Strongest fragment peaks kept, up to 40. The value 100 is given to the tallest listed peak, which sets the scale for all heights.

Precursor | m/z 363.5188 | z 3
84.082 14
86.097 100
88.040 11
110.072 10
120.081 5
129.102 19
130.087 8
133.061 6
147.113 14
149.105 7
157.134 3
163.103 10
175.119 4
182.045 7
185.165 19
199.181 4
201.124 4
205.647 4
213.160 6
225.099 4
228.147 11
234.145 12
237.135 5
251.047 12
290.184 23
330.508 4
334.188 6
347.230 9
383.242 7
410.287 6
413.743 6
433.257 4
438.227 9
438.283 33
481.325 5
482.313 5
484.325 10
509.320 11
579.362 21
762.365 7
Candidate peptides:
1. DM(+15.99)SHAALISK, 0.90
Modified residues: oxidation on M2
Chemical formula: C45H77N13O16S
Monoisotopic mass: 1087.5332 Da
Precursor error: +1.3 ppm
Bonds covered: 4 of 9
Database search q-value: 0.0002
Order not fixed by the main ion series: D1-M2, S3-L7
Assigned peaks:
84.082 14 Imm-K-NH3
86.097 100 Imm-L/I
88.040 11 a1+
110.072 10 Imm-H
120.081 5 n/a
129.102 19 y1-H2O+
130.087 8 y1-NH3+
133.061 6 n/a
147.113 14 y1+
149.105 7 n/a
157.134 3 n/a
163.103 10 n/a
175.119 4 n/a
182.045 7 n/a
185.165 19 n/a
199.181 4 n/a
201.124 4 n/a
205.647 4 n/a
213.160 6 n/a
225.099 4 n/a
228.147 11 n/a
234.145 12 y2+
237.135 5 n/a
251.047 12 n/a
290.184 23 n/a
330.508 4 n/a
334.188 6 n/a
347.230 9 y3+
383.242 7 n/a
410.287 6 n/a
413.743 6 y8++
433.257 4 n/a
438.227 9 n/a
438.283 33 n/a
481.325 5 n/a
482.313 5 n/a
484.325 10 n/a
509.320 11 n/a
579.362 21 n/a
762.365 7 n/a
Probably mixed in: RAPLAPVHVK (3+, m/z 363.23): 228.147 (b2+), 383.242 (y3+), 438.283 (b4+), 509.320 (b5+), 579.362 (y5+)

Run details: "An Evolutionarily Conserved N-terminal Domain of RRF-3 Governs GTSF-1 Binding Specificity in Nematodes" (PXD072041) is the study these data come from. The study covers Caenorhabditis briggsae and Pristionchus pacificus. Conditions of this sample: material: whole animals (gravid adults); genotype: wild type; treatment: IgG control (rabbit IgG); time: adult; extract: immunoprecipitation. Cleavage enzyme: trypsin. Instrument: Q Exactive Plus; fragmentation: HCD.